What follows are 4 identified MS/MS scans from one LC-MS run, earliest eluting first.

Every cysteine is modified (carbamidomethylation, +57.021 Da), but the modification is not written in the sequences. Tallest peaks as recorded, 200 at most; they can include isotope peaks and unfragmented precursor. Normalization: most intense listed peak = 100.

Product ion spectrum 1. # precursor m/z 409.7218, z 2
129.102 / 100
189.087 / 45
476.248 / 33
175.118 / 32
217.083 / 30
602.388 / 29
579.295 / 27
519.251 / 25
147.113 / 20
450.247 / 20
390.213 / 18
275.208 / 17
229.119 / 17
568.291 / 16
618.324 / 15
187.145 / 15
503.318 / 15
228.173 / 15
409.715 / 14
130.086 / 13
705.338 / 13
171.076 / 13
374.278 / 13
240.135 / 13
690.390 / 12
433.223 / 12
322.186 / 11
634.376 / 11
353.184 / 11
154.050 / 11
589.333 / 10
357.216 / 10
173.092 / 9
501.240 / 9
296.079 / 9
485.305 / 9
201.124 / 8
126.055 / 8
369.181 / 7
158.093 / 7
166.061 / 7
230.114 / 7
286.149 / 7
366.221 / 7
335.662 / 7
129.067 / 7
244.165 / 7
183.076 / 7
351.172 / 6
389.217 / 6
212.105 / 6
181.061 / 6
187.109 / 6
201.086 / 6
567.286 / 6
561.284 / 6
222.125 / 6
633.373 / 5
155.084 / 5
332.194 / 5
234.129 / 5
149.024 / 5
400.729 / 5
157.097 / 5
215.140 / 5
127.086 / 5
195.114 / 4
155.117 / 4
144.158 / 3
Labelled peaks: 147.11 y1, 332.19 y3, 389.22 y4, 195.11 y4 2+, 476.25 y5, 589.33 y6, 690.39 y7, 129.07 b2, 230.11 b3, 129.10 y1-H2O, 130.09 y1-NH3, 212.11 b3-H2O
What it could be:
1. GATLSGGQK, 90%

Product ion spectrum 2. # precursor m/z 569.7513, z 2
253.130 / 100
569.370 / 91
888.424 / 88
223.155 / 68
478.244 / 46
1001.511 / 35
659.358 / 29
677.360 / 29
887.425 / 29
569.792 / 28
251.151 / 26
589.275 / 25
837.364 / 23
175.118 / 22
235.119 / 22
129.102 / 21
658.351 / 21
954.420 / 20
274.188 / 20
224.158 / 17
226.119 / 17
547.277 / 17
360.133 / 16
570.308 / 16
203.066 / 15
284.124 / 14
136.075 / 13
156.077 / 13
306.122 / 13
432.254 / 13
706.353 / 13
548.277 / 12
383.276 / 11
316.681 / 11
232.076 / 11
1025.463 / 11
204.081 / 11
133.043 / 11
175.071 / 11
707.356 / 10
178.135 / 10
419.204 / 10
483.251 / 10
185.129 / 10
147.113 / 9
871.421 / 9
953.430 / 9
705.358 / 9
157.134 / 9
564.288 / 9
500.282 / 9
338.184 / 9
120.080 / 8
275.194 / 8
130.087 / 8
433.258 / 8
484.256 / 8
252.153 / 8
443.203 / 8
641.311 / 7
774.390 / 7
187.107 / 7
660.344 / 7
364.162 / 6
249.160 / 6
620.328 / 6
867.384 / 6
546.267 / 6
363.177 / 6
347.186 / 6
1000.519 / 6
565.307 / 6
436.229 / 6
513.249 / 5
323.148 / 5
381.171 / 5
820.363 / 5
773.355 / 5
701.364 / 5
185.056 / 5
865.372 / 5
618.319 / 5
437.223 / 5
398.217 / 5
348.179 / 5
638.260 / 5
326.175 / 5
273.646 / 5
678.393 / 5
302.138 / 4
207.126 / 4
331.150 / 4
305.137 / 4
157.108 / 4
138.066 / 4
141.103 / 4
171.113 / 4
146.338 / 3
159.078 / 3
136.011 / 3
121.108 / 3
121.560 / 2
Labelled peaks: 156.08 y1, 253.13 y2, 478.24 y4, 837.36 y7, 203.07 b2, 302.14 b3, 138.07 y1-H2O, 235.12 y2-H2O, 363.18 y3-H2O, 364.16 y3-NH3, 589.28 y5-NH3, 185.06 b2-H2O, 284.12 b3-H2O, 175.07 a2, 360.13 int. CAQ, 133.04 immonium C(cam)
What it could be:
1. DSVCAQPQPH, 98%

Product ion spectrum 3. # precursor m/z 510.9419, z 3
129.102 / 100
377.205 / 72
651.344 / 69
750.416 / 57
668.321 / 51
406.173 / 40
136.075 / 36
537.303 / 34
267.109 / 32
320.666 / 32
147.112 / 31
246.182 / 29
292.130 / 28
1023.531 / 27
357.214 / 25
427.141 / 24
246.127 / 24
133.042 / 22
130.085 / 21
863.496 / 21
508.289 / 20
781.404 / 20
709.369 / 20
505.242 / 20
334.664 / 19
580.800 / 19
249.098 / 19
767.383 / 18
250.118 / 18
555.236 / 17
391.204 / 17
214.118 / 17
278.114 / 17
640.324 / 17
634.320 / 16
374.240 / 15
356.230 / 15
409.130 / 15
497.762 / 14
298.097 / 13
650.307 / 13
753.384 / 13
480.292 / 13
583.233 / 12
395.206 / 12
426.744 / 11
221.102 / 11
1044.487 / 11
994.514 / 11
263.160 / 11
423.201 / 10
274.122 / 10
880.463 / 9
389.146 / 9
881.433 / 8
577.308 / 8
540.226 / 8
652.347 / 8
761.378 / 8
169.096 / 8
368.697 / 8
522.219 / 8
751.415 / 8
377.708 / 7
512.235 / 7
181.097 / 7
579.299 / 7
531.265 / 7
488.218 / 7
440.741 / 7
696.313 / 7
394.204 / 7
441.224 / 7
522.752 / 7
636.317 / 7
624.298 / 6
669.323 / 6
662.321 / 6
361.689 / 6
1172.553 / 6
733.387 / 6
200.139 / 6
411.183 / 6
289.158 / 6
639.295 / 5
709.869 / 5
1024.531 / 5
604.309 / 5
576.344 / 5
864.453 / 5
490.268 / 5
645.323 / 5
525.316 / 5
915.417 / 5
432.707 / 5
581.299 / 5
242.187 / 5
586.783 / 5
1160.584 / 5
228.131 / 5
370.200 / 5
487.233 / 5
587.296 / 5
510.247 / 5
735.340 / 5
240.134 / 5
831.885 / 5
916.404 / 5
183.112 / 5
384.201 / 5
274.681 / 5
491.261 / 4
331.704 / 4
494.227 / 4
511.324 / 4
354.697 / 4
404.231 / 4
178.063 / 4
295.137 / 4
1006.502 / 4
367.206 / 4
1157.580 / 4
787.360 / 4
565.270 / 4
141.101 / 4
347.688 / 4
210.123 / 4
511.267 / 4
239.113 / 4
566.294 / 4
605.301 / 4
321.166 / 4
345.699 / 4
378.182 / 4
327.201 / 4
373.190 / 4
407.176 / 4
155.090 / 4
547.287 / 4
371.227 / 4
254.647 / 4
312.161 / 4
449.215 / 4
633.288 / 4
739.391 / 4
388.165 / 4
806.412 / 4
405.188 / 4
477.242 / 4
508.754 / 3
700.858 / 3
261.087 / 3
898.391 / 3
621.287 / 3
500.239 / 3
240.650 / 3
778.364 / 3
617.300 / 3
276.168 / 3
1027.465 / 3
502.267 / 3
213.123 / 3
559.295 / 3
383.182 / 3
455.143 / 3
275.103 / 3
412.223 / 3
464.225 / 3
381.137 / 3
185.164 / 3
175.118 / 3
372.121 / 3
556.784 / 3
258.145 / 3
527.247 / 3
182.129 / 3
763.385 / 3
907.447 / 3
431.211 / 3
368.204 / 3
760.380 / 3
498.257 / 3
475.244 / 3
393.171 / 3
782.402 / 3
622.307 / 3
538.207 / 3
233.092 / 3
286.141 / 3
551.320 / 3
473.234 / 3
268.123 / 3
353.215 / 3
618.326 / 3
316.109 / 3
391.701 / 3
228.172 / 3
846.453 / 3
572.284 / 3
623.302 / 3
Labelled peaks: 147.11 y1, 246.18 y2, 374.24 y3, 537.30 y4, 651.34 y5, 750.42 y6, 863.50 y7, 1023.53 y8, 1160.58 y9, 580.80 y9 2+, 645.32 y10 2+, 709.37 y11 2+, 242.19 b2, 371.23 b3, 508.29 b4, 254.65 b4 2+, 668.32 b5, 334.66 b5 2+, 781.40 b6, 391.20 b6 2+, 440.74 b7 2+, 994.51 b8, 497.76 b8 2+, 1157.58 b9, 579.30 b9 2+, 129.10 y1-H2O, 130.09 y1-NH3, 228.17 y2-H2O, 356.23 y3-H2O, 357.21 y3-NH3, 634.32 y5-NH3, 733.39 y6-NH3, 1006.50 y8-NH3, 572.28 y9-NH3 2+, 636.32 y10-H2O 2+, 700.86 y11-NH3 2+, 353.22 b3-H2O, 491.26 b4-NH3, 650.31 b5-H2O, 763.39 b6-H2O, 480.29 a4, 640.32 a5, 214.12 int. VN, 239.11 int. EH-CO, 240.13 int. KE-H2O, 246.13 int. CI-CO, 249.10 int. EH-H2O, 250.12 int. NY-CO, 258.15 int. KE, 267.11 int. EH, 274.12 int. CI, 278.11 int. NY, 292.13 int. YQ, 298.10 int. HC, 327.20 int. IVN, 373.19 int. CIV, 395.21 int. KEH, 406.17 int. NYQ, 409.13 int. EHC-H2O, 411.18 int. HCI, 427.14 int. EHC, 487.23 int. CIVN, 490.27 int. IVNY, 505.24 int. VNYQ, 510.25 int. HCIV, 540.23 int. EHCI, 555.24 int. KEHC, 133.04 immonium C(cam), 136.08 immonium Y, 407.18 int. NYQ isotope, 581.30 y9 2+ isotope, 652.35 y5 isotope, 669.32 b5 isotope, 709.87 y11 2+ isotope, 751.42 y6 isotope, 782.40 b6 isotope, 1024.53 y8 isotope
What it could be:
1. LKEHCIVNYQVK, 99%

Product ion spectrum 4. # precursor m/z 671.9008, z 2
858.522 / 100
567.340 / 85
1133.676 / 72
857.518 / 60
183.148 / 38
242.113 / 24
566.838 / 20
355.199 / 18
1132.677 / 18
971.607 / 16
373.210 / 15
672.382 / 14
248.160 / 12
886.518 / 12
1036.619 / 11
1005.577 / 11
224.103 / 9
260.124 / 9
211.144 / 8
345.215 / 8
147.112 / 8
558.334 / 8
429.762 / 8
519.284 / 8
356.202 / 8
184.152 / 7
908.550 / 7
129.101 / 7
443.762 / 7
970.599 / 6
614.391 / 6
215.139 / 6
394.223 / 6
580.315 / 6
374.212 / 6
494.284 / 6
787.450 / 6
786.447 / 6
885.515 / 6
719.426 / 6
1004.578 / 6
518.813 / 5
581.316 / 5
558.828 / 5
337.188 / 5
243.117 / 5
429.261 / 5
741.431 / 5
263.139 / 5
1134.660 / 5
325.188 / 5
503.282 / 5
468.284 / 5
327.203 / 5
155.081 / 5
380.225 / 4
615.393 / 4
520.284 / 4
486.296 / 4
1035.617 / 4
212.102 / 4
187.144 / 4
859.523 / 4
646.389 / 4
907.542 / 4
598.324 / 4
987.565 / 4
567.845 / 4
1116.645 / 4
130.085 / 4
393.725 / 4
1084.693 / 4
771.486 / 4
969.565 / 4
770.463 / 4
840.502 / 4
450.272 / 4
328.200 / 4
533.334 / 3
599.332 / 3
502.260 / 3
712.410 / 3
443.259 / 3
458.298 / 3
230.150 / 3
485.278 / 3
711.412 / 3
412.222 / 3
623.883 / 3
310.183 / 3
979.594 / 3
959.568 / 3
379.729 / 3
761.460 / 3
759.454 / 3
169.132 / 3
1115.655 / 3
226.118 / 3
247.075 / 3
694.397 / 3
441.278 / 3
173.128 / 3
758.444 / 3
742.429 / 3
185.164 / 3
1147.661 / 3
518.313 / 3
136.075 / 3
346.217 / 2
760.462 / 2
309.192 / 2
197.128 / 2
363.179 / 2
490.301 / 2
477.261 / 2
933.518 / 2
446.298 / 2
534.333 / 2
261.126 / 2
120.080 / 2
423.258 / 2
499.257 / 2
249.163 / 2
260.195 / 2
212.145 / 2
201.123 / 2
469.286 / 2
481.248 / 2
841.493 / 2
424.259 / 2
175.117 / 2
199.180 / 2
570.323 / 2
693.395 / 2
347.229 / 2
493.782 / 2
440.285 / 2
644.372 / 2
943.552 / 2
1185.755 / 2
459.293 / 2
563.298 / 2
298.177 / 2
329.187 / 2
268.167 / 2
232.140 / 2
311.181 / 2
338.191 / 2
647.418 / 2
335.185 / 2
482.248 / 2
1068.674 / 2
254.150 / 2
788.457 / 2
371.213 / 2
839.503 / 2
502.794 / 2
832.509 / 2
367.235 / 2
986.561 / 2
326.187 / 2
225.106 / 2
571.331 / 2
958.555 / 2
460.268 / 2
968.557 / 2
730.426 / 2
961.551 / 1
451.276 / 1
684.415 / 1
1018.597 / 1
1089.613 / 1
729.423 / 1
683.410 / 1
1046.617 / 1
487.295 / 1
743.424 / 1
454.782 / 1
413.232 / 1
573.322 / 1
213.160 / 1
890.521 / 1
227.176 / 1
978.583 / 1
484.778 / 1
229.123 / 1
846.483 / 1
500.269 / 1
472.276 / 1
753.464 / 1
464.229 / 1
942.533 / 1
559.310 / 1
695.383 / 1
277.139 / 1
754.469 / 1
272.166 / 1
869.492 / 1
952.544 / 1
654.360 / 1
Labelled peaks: 147.11 y1, 260.20 y2, 446.30 y4, 533.33 y5, 857.52 y8, 429.26 y8 2+, 970.60 y9, 260.12 b3, 373.21 b4, 486.30 b5, 129.10 y1-H2O, 130.09 y1-NH3, 839.50 y8-H2O, 242.11 b3-H2O, 355.20 b4-H2O, 468.28 b5-H2O, 345.22 a4, 458.30 a5, 243.12 b3-H2O isotope, 261.13 b3 isotope, 346.22 a4 isotope, 356.20 b4-H2O isotope, 374.21 b4 isotope, 469.29 b5-H2O isotope, 487.30 b5 isotope, 534.33 y5 isotope
What it could be:
1. GTTLIPNLSSVLK, 90%

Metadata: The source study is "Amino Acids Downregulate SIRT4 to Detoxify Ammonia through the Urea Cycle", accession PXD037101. The material is from Mus musculus. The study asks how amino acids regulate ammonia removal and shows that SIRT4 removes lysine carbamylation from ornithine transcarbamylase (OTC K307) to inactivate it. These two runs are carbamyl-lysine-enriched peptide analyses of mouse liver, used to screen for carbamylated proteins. The sample: material: liver; extract: carbamyl-lysine peptide immunoenrichment. The proteins underwent trypsin digestion. Instrument: Orbitrap Fusion Lumos (fragmentation by HCD).